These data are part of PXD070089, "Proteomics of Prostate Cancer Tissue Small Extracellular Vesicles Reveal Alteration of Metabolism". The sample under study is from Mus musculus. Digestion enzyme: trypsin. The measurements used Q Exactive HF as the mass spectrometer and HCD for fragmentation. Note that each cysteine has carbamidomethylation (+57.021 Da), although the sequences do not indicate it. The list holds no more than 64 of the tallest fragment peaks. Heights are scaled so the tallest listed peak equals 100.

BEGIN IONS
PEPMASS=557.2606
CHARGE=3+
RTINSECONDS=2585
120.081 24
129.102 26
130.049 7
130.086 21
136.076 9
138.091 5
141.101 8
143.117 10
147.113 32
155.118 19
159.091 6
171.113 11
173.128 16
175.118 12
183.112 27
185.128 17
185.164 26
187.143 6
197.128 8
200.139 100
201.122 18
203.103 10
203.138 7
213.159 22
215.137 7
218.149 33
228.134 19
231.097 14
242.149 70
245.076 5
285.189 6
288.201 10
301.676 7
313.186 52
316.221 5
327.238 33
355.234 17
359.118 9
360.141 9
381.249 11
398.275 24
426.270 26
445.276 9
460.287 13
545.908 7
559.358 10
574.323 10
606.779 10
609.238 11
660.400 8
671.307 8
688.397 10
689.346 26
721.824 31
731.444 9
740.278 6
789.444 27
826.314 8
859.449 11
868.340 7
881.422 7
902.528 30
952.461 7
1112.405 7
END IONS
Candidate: NLTEEMAGLDENIAK with a sodium ion in place of a proton (+21.982 Da) (unlocalised) (0.90)
Measured neutral mass: 1668.760 Da
Labelled peaks: 129.10 [y1-H2O+], 130.09 [y1-NH3+], 147.11 [y1+], 200.14 [a2+], 201.12 [y2-NH3+], 218.15 [y2+], 228.13 [b2+], 242.15 [int(AGL)], 359.12 [int(DEN)], 445.28 [y4+], 574.32 [y5+], 606.78 [y11++], 671.31 [y12++], 689.35 [y6+], 721.82 [y13++], 859.45 [y8+], 868.34 [b8+]